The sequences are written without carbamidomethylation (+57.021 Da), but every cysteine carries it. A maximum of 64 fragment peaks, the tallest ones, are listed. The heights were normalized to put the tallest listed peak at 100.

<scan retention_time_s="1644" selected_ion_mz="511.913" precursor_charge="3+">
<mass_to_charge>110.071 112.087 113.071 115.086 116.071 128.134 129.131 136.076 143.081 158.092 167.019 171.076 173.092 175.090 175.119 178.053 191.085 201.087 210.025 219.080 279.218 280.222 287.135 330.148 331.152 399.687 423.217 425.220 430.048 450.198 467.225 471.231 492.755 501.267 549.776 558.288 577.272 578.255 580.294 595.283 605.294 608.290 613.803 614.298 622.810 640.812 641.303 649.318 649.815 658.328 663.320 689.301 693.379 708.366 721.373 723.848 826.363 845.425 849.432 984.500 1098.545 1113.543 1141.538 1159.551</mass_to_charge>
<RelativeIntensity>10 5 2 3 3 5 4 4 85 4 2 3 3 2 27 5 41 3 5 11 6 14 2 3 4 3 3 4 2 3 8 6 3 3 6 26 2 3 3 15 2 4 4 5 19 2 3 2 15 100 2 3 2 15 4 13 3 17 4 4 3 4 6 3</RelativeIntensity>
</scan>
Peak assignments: 175.119 = y1 | 467.225 = y3 | 595.283 = y4 | 708.366 = y5 | 845.425 = y6 | 423.217 = y6(2+) | 501.267 = y7(2+) | 558.288 = y8(2+) | 622.810 = y9(2+) | 658.328 = y10(2+) | 723.848 = y11(2+) | 219.080 = b2 | 689.301 = b6 | 826.363 = b7 | 158.092 = y1-NH3 | 287.135 = y2-NH3 | 450.198 = y3-NH3 | 577.272 = y4-H2O | 578.255 = y4-NH3 | 984.500 = y7-NH3 | 492.755 = y7-NH3(2+) | 1098.545 = y8-NH3 | 549.776 = y8-NH3(2+) | 613.803 = y9-H2O(2+) | 614.298 = y9-NH3(2+) | 649.318 = y10-H2O(2+) | 649.815 = y10-NH3(2+) | 191.085 = a2 | 173.092 = int(AE-CO) | 201.087 = int(AE) | 471.231 = int(AENR) | 110.071 = imm. H | 112.087 = imm. R-NH3 | 136.076 = imm. Y
What it could be:
1. SMAENRHLQYER, probability 99%
PTMs: none
Bonds covered: 10 of 11
Protein's organism: Mus musculus
Observed mass: 1532.717 Da
Order not fixed by the main ion series: Y10-E11

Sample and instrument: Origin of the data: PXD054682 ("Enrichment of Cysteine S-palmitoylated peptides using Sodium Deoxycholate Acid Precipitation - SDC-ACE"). Organisms in this study: Acyrthosiphon pisum and Mus musculus. The sample: material: tissue membrane protein fraction (pooled TMT mix of six tissues); tmt channels: kidney, heart, brain, liver, brown adipose tissue, white adipose tissue (2 replicates each), tissue mixture; extract: SDC-ACE enriched de-palmitoylated peptides; method: TMTpro labelling, high pH RP fractionation, Orbitrap Exploris 480, HCD; fraction: high pH fraction 01. Cleaved with trypsin. Fragmentation | HCD.